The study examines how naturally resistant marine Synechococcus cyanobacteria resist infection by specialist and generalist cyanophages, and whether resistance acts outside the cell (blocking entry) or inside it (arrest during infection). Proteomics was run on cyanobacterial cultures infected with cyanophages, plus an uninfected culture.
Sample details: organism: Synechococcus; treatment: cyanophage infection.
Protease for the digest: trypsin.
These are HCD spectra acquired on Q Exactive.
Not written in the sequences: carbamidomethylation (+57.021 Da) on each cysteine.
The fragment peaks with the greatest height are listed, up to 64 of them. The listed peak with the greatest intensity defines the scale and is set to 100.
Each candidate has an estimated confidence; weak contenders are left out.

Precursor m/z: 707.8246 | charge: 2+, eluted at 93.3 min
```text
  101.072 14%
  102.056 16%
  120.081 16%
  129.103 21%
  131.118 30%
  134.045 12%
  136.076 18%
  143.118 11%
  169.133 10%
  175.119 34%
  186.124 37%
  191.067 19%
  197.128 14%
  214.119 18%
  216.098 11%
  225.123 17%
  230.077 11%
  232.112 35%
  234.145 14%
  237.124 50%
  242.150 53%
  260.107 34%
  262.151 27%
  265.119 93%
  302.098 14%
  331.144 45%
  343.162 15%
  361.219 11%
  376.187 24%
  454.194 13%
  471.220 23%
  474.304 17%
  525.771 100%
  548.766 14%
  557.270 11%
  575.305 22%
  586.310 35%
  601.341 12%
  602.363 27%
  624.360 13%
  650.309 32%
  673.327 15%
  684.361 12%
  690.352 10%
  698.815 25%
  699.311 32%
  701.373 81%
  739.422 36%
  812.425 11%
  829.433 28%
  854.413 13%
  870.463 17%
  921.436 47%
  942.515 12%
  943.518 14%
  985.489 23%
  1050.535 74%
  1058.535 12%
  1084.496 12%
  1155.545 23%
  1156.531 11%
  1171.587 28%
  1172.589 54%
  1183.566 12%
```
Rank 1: DGEQDMHQLVSR
How sure: 99%
Other candidates: -
Elemental formula: C56H91N19O22S
Precursor error: +2.8 ppm
Backbone bonds with an ion: 10 of 11
Observed mass: 1413.635 Da
Order not shown by the fragments: G2-E3
Fragment matches: imm. Q = 101.07 | imm. E = 102.06 | y1 = 175.12 | y2 = 262.15 | b3 = 302.10 | y3 = 361.22 | y4 = 474.30 | y9-NH3++ = 548.77 | y5 = 602.36 | y11++ = 650.31 | p-H2O++ = 698.82 | p-NH3++ = 699.31 | y6 = 739.42 | y7 = 870.46 | y8 = 985.49